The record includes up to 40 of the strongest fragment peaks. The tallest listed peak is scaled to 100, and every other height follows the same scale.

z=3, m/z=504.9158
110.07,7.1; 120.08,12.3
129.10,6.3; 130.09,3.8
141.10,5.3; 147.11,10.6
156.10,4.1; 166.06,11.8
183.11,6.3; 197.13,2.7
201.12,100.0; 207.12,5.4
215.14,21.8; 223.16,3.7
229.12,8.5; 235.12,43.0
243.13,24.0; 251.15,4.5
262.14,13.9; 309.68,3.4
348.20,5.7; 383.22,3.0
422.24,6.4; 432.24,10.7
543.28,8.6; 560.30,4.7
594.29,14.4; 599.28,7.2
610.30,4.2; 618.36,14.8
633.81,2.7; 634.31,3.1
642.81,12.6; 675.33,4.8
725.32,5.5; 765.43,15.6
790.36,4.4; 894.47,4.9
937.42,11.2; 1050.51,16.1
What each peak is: 147.11 -> y1+ | 262.14 -> y2+ | 432.24 -> y4+ | 560.30 -> y5+ | 675.33 -> y6+ | 790.36 -> y7+ | 937.42 -> y8+ | 1050.51 -> y9+ | 594.29 -> y10++ | 642.81 -> y11++ | 229.12 -> b2+ | 129.10 -> y1-H2O+ | 130.09 -> y1-NH3+ | 543.28 -> y5-NH3+ | 633.81 -> y11-H2O++ | 201.12 -> a2+ | 207.12 -> int PH-CO | 223.16 -> int HL-CO | 235.12 -> int PH | 251.15 -> int HL | 348.20 -> int LPH | 610.30 -> int PHLFD | 725.32 -> int PHLFDD | 110.07 -> H immonium | 120.08 -> F immonium | 634.31 -> y11-H2O++ 13C
Best candidate: DLPHLFDDQGIDK
Estimated probability: 99%
Runners-up: none
Elemental formula: C67H101N17O23
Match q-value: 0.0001
From protein: SOUL heme-binding protein (AXG93_411s1090, A0A176VGZ4)
Position in protein: 102-114
Protein's organism: Marchantia polymorpha
Observed mass: 1511.726 Da
Stretches of unproven order: D1-L2, G10-I11
Probable co-eluting peptide: IEFPVFQK [z=2] - 243.13 -> b2+ | 422.24 -> y3+ | 618.36 -> y5+ | 765.43 -> y6+ | 894.47 -> y7+

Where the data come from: The sample was taken from Marchantia polymorpha. Conditions of this sample: run type: fraction series; material: thallus with rhizoids; pooled conditions: Tak-1, Tak-2, Mpfer-1, Mpmri-1; extract: strong cation exchange fractionation; fraction: SCX fraction 7. The protease used was trypsin. Instrument: Q Exactive Plus (fragmentation by HCD).